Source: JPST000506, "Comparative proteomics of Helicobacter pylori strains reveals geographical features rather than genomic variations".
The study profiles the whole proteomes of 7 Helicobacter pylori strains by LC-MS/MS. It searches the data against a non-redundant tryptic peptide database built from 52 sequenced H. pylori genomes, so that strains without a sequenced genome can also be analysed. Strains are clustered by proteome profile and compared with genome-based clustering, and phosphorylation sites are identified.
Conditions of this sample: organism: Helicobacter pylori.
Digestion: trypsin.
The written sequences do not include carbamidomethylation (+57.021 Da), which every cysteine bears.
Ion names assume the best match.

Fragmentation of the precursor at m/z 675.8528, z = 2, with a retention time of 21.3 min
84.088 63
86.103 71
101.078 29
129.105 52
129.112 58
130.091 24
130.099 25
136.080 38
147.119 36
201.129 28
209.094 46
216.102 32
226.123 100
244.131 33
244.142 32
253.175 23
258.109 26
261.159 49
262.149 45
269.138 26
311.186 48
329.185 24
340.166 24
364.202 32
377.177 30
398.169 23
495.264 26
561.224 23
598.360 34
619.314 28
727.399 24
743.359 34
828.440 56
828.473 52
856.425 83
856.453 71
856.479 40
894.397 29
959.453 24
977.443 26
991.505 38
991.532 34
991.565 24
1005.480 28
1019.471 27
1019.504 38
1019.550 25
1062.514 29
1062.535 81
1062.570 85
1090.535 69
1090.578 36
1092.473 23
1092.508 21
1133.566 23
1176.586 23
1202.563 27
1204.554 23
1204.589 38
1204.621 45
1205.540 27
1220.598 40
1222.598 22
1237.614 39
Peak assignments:
* 261.159 = y2 +NK
* 495.264 = y4 +YA
* 377.177 = y6^2 +EE
* 1237.614 = y10
* 619.314 = y10^2
* 329.185 = b3 +ISQ
* 598.360 = b5 +LR
* 727.399 = b6 +E
* 364.202 = b6^2
* 856.453 = b7 +E
* 1019.504 = b8 +Y
* 1090.535 = b9 +A
* 1204.589 = b10 +N
* 244.131 = y2-NH3
* 1133.566 = y9-NH3
* 1220.598 = y10-NH3
* 129.112 = imm. R
Candidate sequences:
  ISQLREEYANK (favoured)
  LSQLREEYANK (outside chance)
The I/L forms fit the peaks equally well.
Measured neutral mass: 1349.691 Da